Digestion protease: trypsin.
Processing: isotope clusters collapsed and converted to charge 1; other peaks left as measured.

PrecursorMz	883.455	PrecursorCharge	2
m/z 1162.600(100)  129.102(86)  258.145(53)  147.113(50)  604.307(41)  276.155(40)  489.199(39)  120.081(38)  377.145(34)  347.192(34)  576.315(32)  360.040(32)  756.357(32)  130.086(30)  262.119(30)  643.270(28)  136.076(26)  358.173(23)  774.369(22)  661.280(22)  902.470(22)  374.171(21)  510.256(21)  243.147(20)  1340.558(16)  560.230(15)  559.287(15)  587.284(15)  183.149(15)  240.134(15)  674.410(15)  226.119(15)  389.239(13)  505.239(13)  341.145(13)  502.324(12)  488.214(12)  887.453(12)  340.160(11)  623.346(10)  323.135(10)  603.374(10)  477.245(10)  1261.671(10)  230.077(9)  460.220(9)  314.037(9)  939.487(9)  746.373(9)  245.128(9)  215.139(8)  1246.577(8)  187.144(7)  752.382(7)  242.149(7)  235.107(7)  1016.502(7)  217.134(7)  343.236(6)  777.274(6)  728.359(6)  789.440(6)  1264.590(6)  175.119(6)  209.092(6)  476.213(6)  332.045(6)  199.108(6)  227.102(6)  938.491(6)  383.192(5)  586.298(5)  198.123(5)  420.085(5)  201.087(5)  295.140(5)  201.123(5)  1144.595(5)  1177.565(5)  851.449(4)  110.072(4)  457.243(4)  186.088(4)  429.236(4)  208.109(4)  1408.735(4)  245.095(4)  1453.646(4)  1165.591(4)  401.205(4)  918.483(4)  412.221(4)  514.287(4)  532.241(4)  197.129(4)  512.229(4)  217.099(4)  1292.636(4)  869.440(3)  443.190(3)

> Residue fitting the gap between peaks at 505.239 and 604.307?
The step is 99.068; valine (V) has residue mass 99.068 and matches it.

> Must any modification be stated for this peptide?
No modification to report.

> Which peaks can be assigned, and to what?
m/z 120.081: F immonium
m/z 129.102: y1-H2O
m/z 130.086: y1-NH3
m/z 147.113: y1
m/z 226.119: b2-NH3
m/z 243.147: b2
m/z 258.145: y2-H2O
m/z 276.155: y2
m/z 340.160: b3-H2O
m/z 341.145: b3-NH3
m/z 358.173: b3
m/z 374.171: int PFE
m/z 377.145: int NDF
m/z 389.239: y3
m/z 401.205: int DATL
m/z 476.213: int NDFV
m/z 477.245: a4
m/z 488.214: b4-NH3
m/z 489.199: int PFED
m/z 502.324: y4
m/z 505.239: b4
m/z 576.315: a5
m/z 586.298: b5-H2O
m/z 587.284: b5-NH3
m/z 603.374: y5
m/z 604.307: b5
m/z 661.280: int PFEDAT
m/z 674.410: y6
m/z 789.440: y7
m/z 918.483: y8
m/z 1144.595: y10-H2O
m/z 1162.600: y10
m/z 1246.577: b11-H2O
m/z 1261.671: y11
m/z 1264.590: b11
m/z 1408.735: y12

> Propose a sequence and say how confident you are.
KNDFVPFEDATLIEK
Match confidence: near certain
Runners-up: none

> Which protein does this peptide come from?
Ribosome production factor 2 homolog (SFRICE_024089, A0A2H1VGJ6, Spodoptera frugiperda), residues 66 to 80; the same sequence is also encoded elsewhere (other genes: 3).

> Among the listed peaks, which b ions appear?
b2, b3, b4, b5 and b11.

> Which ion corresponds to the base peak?
m/z 1162.600 is y10: the last 10 residues (PFEDATLIEK), charge 1+.

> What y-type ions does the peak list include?
y1, y2, y3, y4, y5, y6, y7, y8, y10, y11 and y12.